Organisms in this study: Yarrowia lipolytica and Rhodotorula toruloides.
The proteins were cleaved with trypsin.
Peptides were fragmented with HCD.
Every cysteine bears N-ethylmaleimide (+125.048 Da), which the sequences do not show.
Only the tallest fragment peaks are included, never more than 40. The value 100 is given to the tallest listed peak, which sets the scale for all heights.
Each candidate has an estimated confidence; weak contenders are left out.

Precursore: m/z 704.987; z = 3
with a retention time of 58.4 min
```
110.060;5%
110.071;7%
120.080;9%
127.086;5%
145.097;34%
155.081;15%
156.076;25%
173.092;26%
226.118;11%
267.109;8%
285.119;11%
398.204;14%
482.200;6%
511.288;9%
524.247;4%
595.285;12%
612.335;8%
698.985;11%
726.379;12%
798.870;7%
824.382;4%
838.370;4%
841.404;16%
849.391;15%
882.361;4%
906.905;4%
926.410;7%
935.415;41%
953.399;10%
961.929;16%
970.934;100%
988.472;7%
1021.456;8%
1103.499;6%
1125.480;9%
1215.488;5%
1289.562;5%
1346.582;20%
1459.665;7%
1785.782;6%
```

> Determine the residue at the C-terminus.
H, that is, histidine.

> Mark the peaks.
156.076 -> y1 +H, 285.119 -> y2 +E, 398.204 -> y3 +L, 511.288 -> y4 +L, 612.335 -> y5 +T, 726.379 -> y6 +N, 841.404 -> y7 +D, 988.472 -> y8 +F, 1103.499 -> y9 +D, 1289.562 -> y11 +GE, 1346.582 -> y12 +G, 1459.665 -> y13 +L, 798.870 -> y14^2 +H, 849.391 -> y15^2 +T, 906.905 -> y16^2 +D, 935.415 -> y17^2 +G, 970.934 -> y18^2 +A, 1021.456 -> y19^2 +T, 173.092 -> b2 +AT, 824.382 -> b9, 1125.480 -> b12 +GED, 267.109 -> y2-H2O, 926.410 -> y17-H2O^2, 961.929 -> y18-H2O^2, 155.081 -> b2-H2O, 226.118 -> b3-H2O, 145.097 -> a2, 698.985 -> p-H2O^3, 110.071 -> immonium H, 120.080 -> immonium F

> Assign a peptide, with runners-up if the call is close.
ATAGDTHLGGEDFDNTLLEH [99%]

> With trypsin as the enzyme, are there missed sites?
None present.

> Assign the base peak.
m/z 970.934 is labelled y18^2, which refers to the last 18 residues (AGDTHLGGEDFDNTLLEH), charge 2+.

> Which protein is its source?
non-chaperonin molecular chaperone ATPase (Rt10032_c01g0374, A0A511K7S9, Rhodotorula toruloides), residues 284 to 303 (shared; other genes: 2).